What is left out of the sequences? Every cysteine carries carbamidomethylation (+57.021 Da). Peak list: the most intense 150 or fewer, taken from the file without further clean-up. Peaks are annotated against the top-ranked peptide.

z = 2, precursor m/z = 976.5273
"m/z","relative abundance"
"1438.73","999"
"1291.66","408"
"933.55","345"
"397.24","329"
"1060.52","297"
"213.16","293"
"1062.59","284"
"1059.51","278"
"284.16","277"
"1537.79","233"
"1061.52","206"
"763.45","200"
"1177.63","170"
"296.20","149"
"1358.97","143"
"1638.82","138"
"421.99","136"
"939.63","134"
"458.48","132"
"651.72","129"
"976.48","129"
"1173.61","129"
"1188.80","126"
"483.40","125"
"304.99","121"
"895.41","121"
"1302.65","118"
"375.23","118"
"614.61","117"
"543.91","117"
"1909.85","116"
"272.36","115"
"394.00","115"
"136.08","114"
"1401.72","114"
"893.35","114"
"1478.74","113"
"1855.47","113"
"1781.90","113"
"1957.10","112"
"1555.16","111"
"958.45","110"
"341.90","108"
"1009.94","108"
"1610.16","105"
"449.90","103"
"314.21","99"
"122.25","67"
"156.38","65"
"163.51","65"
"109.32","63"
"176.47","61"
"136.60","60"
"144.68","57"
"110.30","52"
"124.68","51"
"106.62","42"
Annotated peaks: y3 +VTR at 375.23, y6 +QFL at 763.45, y8 +GI at 933.55, y9 +E at 1062.59, y10 +D at 1177.63, y11 +N at 1291.66, y12 +F at 1438.73, y13 +V at 1537.79, b2 +IV at 213.16, b3 +T at 314.21, b3-H2O at 296.20, b4-H2O at 397.24
First choice: IVTTVFNDEGIQFLVTR [0.99]
PTMs: none; Molecular formula: C89H142N22O27; Theoretical neutral mass: 1951.0415 Da; Explained intensity: 40%; Cleavages seen: 10 of 16; Precursor neutral mass: 1951.040 Da; Residues the ladder does not order: I1-V2, G10-I11, Q12-L14, V15-R17

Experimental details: Sample conditions: run type: standard. Fragmentation | HCD. The peptides are synthetic standards.